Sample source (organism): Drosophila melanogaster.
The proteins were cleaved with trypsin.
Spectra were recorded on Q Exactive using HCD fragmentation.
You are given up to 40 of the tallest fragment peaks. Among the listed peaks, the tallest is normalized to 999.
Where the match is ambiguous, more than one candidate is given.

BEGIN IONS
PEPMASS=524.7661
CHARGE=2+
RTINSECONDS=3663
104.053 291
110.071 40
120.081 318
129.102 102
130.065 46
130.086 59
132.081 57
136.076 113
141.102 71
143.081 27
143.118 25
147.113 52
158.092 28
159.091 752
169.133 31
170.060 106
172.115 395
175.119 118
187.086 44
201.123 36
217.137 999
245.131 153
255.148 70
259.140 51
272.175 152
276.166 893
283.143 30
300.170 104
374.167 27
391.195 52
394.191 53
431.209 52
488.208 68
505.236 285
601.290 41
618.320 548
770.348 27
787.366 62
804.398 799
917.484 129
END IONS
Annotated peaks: 217.137 a2 | 276.166 y2 | 804.398 y6 | 159.091 imm W | 618.320 y5 | 104.053 imm M | 505.236 y4 | 245.131 b2 | 272.175 internal LW-CO | 917.484 y7 | 175.119 y1 | 300.170 internal LW | 488.208 y4-NH3 | 787.366 y6-NH3 | 394.191 y6-NH3 2+ | 431.209 b3 | 391.195 y3 | 259.140 y2-NH3 | 601.290 y5-NH3 | 158.092 y1-NH3 | 374.167 y3-NH3
Putative peptide: MLWLNDTR
How sure: very strong, 99%
Chemical formula: C46H73N13O13S
Theoretical neutral mass: 1047.5172 Da
Intensity explained: 77%
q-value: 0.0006
Protein match: FACT complex subunit Ssrp1 (Ssrp, Q05344)
Species: Drosophila melanogaster